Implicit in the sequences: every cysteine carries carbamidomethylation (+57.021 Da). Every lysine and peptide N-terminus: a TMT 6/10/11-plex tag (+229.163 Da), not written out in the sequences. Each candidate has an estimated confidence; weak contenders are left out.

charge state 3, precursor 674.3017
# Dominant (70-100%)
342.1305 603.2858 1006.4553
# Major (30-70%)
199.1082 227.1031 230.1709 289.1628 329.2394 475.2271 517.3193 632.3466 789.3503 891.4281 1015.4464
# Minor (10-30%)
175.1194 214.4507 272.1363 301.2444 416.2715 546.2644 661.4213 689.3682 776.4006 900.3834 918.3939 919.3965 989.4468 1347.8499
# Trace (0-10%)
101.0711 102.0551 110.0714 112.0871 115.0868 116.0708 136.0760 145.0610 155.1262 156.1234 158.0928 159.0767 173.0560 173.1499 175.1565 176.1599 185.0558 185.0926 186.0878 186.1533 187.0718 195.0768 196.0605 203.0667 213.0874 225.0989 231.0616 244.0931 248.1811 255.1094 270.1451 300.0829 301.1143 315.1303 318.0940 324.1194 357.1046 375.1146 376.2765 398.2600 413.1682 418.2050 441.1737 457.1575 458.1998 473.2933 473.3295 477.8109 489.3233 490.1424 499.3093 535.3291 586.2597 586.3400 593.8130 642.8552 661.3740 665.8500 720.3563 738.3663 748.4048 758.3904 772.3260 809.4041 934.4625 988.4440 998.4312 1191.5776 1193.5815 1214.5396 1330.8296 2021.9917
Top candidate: VSTN[+0.9840]GSDDPEDAGAGENR
Confidence: 99%
Modifications: deamidation on N4; Formula: C76[13C]4H126N23[15N]O37; Calculated mass: 2019.8820 Da; Intensity explained: 82%; Backbone bonds with an ion: 16 of 17; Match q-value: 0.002; Observed mass: 2019.883 Da; Stretches of unproven order: D11-A12
Ion assignments: 175.12 is y1 | 289.16 is y2 | 418.21 is y3 | 475.23 is y4 | 546.26 is y5 | 603.29 is y6 | 789.35 is y8 | 918.39 is y9 | 1015.45 is y10 | 329.24 is b1 | 416.27 is b2 | 517.32 is b3 | 632.35 is b4 | 689.37 is b5 | 776.40 is b6 | 891.43 is b7 | 1006.46 is b8 | 158.09 is y1-NH3 | 272.14 is y2-NH3 | 458.20 is y4-NH3 | 586.26 is y6-NH3 | 772.33 is y8-NH3 | 900.38 is y9-H2O | 398.26 is b2-H2O | 499.31 is b3-H2O | 758.39 is b6-H2O | 988.44 is b8-H2O | 1214.54 is b10-H2O | 301.24 is a1 | 489.32 is a3 | 661.37 is a5 | 748.40 is a6 | 145.06 is GS internal | 159.08 is DA-CO internal | 173.06 is N[+0.9840]G internal | 185.06 is SD-H2O internal | 185.09 is DP-CO internal | 186.09 is GAG internal | 187.07 is DA internal | 199.11 is PE-CO internal | 203.07 is SD internal | 213.09 is DP internal | 227.10 is PE internal | 231.06 is DD internal | 244.09 is EN internal | 300.08 is SDD-H2O internal | 301.11 is GEN internal | 315.13 is DAGA internal | 318.09 is SDD internal | 324.12 is DPE-H2O internal | 342.13 is DPE internal | 375.11 is N[+0.9840]GSD internal | 413.17 is PEDA internal | 457.16 is DDPE internal | 102.06 is imm(E) | 112.09 is imm(R-NH3) | 230.17 is cleaved tag

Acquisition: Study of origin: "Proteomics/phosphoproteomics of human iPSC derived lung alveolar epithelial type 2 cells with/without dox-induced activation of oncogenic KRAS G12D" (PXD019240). Organism(s): Homo sapiens. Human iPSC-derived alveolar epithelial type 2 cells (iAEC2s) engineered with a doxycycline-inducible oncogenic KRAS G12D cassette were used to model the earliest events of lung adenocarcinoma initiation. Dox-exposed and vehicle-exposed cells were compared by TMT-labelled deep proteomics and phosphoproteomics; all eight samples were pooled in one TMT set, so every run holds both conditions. The sample: strain: iPSC line with NKX2-1 GFP and SFTPC tdTomato reporters; material: iPSC-derived alveolar epithelial type 2 cells; genotype: doxycycline-inducible KRAS G12D in AAVS1; extract: whole proteome; tmt mix: doxycycline vs vehicle. Digestion: trypsin. Instrument = Q Exactive HF-X. Fragments with a clear isotope pattern were recalculated as singly charged ions.